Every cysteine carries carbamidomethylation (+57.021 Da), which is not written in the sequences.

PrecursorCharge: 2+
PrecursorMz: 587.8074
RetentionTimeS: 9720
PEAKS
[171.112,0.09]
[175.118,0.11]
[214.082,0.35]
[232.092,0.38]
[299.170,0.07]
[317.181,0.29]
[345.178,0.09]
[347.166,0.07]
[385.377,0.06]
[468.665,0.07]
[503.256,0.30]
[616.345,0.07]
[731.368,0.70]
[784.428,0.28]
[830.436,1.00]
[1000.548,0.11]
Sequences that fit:
* SSGIVS[Formyl]LGVGDR | probable
Precursor mass error: +1.1 ppm
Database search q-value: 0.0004
Order not fixed by the main ion series: G8-V9, G10-D11
Peak assignments:
830.44  y8
731.37  y7
232.09  b3
214.08  b3-18
503.26  y5
317.18  a4
1000.55  y10
175.12  y1
345.18  b4
171.11  int GI
347.17  y3
616.35  y6

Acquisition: Sample from Homo sapiens. Sample conditions: strain: adipose tissue-derived mesenchymal stem cells (passage 4); material: small extracellular vesicles from culture supernatant; treatment: none (control); medium: serum-free advanced DMEM with GlutaMAX; time: 48 h conditioning; extract: ultracentrifugation-enriched small extracellular vesicles, tryptic digest. The proteins had been digested by trypsin. The measurements were made on Q Exactive HF.